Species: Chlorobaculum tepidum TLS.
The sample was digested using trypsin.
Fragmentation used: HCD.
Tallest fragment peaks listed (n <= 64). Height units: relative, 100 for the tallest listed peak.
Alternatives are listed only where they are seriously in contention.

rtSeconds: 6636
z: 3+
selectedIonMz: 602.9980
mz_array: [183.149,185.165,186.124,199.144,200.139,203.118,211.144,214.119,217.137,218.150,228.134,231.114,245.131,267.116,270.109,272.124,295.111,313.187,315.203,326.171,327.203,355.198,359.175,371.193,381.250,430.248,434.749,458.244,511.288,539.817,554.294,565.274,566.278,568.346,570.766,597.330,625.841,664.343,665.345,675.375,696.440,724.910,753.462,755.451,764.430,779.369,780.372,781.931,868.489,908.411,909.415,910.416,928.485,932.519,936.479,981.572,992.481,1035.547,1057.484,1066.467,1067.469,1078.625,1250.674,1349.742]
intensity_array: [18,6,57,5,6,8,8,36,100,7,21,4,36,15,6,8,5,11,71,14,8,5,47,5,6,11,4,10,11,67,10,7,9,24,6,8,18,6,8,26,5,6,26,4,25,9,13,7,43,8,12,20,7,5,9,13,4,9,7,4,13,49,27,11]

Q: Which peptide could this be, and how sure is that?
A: MLNVVGDPIDGKGPVPAK
Reliability: 99%

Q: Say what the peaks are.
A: 183.149: int. PI-CO, 186.124: int. GK, 199.144: int. VV, 200.139: y2-H2O, 211.144: int. PI, 214.119: int. NV, 217.137: a2, 218.150: y2, 228.134: int. LN, 245.131: b2, 270.109: int. GDP, 272.124: int. VGD, 313.187: int. NVV, 315.203: y3, 326.171: int. DPI, 327.203: int. LNV, 359.175: b3, 371.193: int. VVGD, 430.248: a4, 434.749: y9^2, 458.244: b4, 511.288: int. PIDGK, 539.817: y11^2, 568.346: y6, 597.330: y12^2, 625.841: y13^2, 675.375: y14^2, 696.440: y7, 724.910: y15^2, 753.462: y8, 781.931: y16^2, 868.489: y9, 981.572: y10, 1078.625: y11, 1250.674: y13, 1349.742: y14
Likely co-fragmented peptide: M[Oxidation]FEDVFNER (2+), giving 295.111: b2, 565.274: y4, 664.343: y5, 779.369: y6, 908.411: y7